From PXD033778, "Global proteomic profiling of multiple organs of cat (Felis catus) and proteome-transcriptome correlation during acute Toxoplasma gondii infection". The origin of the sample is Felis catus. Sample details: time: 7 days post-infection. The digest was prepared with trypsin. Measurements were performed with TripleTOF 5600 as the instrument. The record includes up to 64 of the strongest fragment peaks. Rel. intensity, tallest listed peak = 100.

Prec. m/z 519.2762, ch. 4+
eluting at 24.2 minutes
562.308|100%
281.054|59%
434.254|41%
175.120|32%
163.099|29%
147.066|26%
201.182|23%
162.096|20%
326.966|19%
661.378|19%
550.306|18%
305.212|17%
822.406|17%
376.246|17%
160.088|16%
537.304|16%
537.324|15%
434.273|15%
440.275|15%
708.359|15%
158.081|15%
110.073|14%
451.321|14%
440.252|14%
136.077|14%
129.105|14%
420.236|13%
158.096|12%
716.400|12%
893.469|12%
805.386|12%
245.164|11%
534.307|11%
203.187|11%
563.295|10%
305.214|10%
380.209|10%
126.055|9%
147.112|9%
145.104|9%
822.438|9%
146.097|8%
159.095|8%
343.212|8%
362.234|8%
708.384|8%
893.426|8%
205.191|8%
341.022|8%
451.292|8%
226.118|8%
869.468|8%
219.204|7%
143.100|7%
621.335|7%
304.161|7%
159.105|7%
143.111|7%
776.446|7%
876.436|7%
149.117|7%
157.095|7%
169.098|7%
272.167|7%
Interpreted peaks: 175.120 -> y1 +R | 343.212 -> y3 +PA | 537.324 -> y5 +PP | 776.446 -> y8 +PAA | 708.359 -> y15^2+ | 376.246 -> b1 +(+304.21)-A | 562.308 -> b3 +AD | 716.400 -> b5 +PG | 158.096 -> y1-NH3 | 380.209 -> y8-NH3^2+ | 805.386 -> y17-H2O^2+ | 226.118 -> internal PGA | 305.214 -> intact tag
Putative IDs:
1. (+304.21)-AADPGPGAELDPAAPPPAR [strong, 90%]
Mods: an iTRAQ 8-plex tag on the N-terminus; Formula: C84[13C]7H144N25[15N]O29; Error: -2.0 ppm; Intensity explained: 27%; Backbone bonds with an ion: 8 of 18; Protein: Protein phosphatase 1 regulatory subunit (PPP1R12C, A0ABI8AR77); Position in protein: 73-91; Measured neutral mass: 2073.076 Da; Order taken from the database: A2-D3, P6-D11, P12-A14, P17-A18